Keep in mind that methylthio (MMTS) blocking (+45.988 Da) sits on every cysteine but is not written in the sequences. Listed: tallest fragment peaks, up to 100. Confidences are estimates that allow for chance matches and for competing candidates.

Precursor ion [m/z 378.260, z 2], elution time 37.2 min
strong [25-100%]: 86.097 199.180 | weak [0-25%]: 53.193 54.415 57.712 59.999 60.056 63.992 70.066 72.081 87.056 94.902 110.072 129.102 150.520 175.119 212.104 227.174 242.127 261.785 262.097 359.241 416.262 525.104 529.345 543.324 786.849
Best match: LLIAIGR
Reliability: 95%
Next best: none in contention
Modifications: none
Elemental formula: C35H66N10O8
Share of listed intensity explained: 70%
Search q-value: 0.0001
From protein: Dihydrolipoyl dehydrogenase (LOC103519443, A0A1S4ENP7)
Position in protein: 281-287
Ion assignments: 86.097 -> L/I immonium, 175.119 -> y1, 199.180 -> a2, 227.174 -> b2, 416.262 -> y4, 529.345 -> y5

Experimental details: Taxonomy: Diaphorina citri. Proteolytic enzyme: trypsin. Acquisition instrument: Q Exactive.